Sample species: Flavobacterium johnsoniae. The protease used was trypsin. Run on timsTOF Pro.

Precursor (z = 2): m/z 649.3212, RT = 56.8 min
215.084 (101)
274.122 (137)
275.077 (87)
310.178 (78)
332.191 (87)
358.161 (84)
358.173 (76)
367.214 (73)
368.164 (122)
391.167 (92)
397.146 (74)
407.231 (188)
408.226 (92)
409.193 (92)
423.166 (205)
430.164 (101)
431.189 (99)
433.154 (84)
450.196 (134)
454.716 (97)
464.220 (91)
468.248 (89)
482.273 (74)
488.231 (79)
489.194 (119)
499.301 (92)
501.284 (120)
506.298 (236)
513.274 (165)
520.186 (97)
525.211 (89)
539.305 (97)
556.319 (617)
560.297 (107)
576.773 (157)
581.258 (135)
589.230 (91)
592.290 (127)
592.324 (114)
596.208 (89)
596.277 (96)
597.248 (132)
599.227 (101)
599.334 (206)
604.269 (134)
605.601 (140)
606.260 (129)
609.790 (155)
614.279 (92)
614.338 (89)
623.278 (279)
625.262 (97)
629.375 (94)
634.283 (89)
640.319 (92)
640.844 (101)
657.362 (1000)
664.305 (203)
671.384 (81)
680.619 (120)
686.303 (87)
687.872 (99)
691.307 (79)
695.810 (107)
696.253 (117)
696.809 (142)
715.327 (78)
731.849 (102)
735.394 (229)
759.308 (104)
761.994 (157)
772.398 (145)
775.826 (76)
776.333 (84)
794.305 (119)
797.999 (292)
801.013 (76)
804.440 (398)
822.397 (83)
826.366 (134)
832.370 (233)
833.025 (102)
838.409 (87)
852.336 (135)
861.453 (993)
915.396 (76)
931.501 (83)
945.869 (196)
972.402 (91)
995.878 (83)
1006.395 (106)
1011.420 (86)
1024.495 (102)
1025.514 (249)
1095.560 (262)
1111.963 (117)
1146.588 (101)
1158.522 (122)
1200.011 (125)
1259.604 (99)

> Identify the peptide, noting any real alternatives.
AMAYGFTGPNLR (0.99)

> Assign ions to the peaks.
{"499.30": "y(4)", "556.32": "y(5)", "657.36": "y(6)", "804.44": "y(7)", "861.45": "y(8)", "1095.56": "y(10)", "274.12": "b(3)", "482.27": "y(4)-NH3", "640.32": "precursor-H2O++", "423.17": "internal MAYG"}

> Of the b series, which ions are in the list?
b3.

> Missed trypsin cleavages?
The peptide contains none.